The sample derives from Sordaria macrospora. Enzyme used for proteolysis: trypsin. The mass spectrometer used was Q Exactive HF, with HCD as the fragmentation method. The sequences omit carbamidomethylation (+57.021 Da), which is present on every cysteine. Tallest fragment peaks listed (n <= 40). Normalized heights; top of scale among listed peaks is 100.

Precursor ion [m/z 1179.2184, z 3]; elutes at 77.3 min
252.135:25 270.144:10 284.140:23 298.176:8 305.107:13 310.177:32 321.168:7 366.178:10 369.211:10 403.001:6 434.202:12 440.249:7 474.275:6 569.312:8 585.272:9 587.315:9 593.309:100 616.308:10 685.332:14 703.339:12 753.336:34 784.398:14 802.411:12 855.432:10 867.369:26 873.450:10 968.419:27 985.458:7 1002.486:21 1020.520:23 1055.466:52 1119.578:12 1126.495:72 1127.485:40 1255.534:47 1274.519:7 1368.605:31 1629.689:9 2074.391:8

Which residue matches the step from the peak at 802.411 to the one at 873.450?
The step is 71.039; alanine (A) has residue mass 71.037 and matches it.

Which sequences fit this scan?
* VGYNPATVAFVPISGFNGDNM(ox)LEASTNCPWYK	99%

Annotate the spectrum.
internal PAT-H2O 252.135, internal PAT 270.144, internal PW 284.140, internal PIS 298.176, y2 310.177, internal PATV 369.211, b4 434.202, internal PATVA 440.249, b6-NH3 585.272, internal PATVAF 587.315, y4 593.309, internal PISGFN 616.308, b7-H2O 685.332, b7 703.339, y5 753.336, b8-H2O 784.398, b8 802.411, b9-H2O 855.432, y6 867.369, b9 873.450, y7 968.419, b10-H2O 1002.486, b10 1020.520, y8 1055.466, b11 1119.578, y9 1126.495, y10 1255.534, y11 1368.605, y13 1629.689

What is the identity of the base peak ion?
The signal at m/z 593.309 corresponds to y4, namely the last 4 residues (PWYK), charge 1+.

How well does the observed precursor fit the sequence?
Expected m/z 1179.2148; deviation +3.1 ppm.

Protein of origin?
Elongation factor 1-alpha (TEF, Q09069), residues 180 to 211.

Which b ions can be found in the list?
b4, b7, b8, b9, b10 and b11.